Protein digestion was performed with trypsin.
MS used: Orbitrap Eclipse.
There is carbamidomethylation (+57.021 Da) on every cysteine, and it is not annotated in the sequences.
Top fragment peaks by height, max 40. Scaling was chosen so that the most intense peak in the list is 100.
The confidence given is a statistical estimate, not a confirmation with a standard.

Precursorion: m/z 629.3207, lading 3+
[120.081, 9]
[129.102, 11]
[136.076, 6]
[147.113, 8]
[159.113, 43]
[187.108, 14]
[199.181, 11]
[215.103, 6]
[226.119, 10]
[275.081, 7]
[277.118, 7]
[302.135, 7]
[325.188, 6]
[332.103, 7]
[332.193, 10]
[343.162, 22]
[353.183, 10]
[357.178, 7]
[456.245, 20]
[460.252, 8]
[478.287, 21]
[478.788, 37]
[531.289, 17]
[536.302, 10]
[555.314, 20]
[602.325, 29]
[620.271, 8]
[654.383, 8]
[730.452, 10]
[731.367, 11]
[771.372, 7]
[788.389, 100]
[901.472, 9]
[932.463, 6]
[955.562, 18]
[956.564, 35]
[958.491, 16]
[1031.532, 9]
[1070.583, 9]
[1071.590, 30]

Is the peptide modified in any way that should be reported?
No, nothing to report.

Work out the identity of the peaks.
147.113 y1, 332.193 y3, 460.252 y4, 531.289 y5, 602.325 y6, 731.367 y7, 788.389 y8, 901.472 y9, 958.491 y10, 215.103 b2, 343.162 b3, 456.245 b4, 555.314 b5, 654.383 b6, 129.102 y1-H2O, 187.108 a2, 275.081 NC internal, 332.103 NCG internal, 357.178 DQI internal

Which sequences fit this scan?
- VDQIVVNCGIGEAAQNAK: 0.99

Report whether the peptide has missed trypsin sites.
Missed cleavages: none.

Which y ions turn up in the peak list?
y1, y3, y4, y5, y6, y7, y8, y9 and y10.

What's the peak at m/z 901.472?
The peak at m/z 901.472 belongs to y9, i.e. the last 9 residues (IGEAAQNAK), charge 1+.